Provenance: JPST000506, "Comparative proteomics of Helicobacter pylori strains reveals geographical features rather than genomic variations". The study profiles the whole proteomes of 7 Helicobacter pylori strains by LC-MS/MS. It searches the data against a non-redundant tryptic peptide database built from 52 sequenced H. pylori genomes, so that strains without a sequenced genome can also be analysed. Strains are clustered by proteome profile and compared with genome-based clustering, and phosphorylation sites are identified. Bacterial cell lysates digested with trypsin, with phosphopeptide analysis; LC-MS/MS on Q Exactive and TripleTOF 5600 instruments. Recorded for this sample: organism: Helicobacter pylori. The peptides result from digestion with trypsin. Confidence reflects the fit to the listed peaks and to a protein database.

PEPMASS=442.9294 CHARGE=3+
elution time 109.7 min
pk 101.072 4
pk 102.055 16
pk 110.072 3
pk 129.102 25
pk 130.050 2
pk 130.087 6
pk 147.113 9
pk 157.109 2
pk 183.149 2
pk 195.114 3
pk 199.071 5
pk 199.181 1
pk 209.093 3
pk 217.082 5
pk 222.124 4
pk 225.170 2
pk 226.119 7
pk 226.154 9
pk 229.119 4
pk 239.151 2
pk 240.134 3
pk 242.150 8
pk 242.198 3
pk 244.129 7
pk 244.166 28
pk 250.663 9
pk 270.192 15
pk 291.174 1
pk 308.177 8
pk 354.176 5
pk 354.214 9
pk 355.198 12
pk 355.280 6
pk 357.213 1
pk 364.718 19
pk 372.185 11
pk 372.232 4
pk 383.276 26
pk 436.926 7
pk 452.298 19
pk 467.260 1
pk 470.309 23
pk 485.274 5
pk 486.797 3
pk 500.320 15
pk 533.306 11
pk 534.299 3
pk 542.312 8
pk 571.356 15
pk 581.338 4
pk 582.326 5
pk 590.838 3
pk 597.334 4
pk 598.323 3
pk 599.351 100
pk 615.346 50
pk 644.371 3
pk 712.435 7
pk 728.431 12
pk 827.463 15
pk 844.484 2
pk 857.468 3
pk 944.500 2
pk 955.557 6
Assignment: RIISEIDKQPK (confidence 0.99)
PTMs: none
Formula: C58H103N17O18
Calculated monoisotopic mass: 1325.7667 Da
Explained intensity: 92%
Protein: Putative peptidyl-prolyl cis-trans isomerase HP_0175 (HP_0175, P56112)
Order not fixed by the main ion series: R1-I2
Peak labels:
| m/z | ion |
|---|---|
| 147.11 | y1 |
| 244.17 | y2 |
| 500.32 | y4 |
| 250.66 | y4^2 |
| 615.35 | y5 |
| 308.18 | y5^2 |
| 728.43 | y6 |
| 364.72 | y6^2 |
| 857.47 | y7 |
| 944.50 | y8 |
| 270.19 | b2 |
| 383.28 | b3 |
| 470.31 | b4 |
| 599.35 | b5 |
| 712.44 | b6 |
| 827.46 | b7 |
| 955.56 | b8 |
| 542.31 | b9^2 |
| 590.84 | b10^2 |
| 129.10 | y1-18 |
| 130.09 | y1-17 |
| 226.15 | y2-18 |
| 354.21 | y3-18 |
| 355.20 | y3-17 |
| 242.15 | y4-17^2 |
| 597.33 | y5-18 |
| 598.32 | y5-17 |
| 452.30 | b4-18 |
| 581.34 | b5-18 |
| 582.33 | b5-17 |
| 291.17 | b5-18^2 |
| 533.31 | b9-18^2 |
| 242.20 | a2 |
| 355.28 | a3 |
| 571.36 | a5 |
| 436.93 | precursor-18^3 |
| 199.07 | int SE-18 |
| 217.08 | int SE |
| 226.12 | int QP |
| 229.12 | int ID |
| 244.13 | int DK |
| 357.21 | int IDK |
| 372.19 | int DKQ |
| 485.27 | int IDKQ |
| 101.07 | imm(Q) |
| 102.06 | imm(E) |